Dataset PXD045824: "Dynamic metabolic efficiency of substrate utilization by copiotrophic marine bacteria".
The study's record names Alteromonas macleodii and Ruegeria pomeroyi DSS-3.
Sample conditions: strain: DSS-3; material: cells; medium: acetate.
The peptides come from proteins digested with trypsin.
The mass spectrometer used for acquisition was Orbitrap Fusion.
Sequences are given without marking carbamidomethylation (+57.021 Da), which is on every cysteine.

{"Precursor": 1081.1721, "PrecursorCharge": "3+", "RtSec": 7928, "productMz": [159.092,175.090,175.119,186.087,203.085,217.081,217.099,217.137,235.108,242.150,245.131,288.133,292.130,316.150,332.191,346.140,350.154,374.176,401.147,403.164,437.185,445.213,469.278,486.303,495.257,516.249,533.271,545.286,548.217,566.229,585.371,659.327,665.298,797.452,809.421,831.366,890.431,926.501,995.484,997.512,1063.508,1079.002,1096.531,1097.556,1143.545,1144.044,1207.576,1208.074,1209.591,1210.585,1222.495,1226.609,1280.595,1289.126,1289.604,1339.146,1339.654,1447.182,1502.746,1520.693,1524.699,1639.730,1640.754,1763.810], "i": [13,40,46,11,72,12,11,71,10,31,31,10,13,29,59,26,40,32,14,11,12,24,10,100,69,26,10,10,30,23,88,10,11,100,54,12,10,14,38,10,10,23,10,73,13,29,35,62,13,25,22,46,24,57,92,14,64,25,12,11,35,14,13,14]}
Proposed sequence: MAFSEVYGALQQGVVDGQENTWSNIYGQK + a sodium ion in place of a proton (+21.982 Da) (site open) (90%)
Assignments: 332.191 (y3+), 495.257 (y4+), 809.421 (y7+), 995.484 (y8+), 1096.531 (y9+), 1210.585 (y10+), 1524.699 (y13+), 831.366 (y14++), 1143.545 (y20++), 1207.576 (y22++), 1289.126 (y23++), 203.085 (b2+), 350.154 (b3+), 437.185 (b4+), 566.229 (b5+), 665.298 (b6+), 1280.595 (y23-NH3++), 548.217 (b5-H2O+), 175.090 (a2+), 242.150 (internal GAL), 292.130 (internal YGA), 316.150 (internal SEV), 159.092 (immonium W), 1144.044 (y20++ isotope), 1208.074 (y22++ isotope)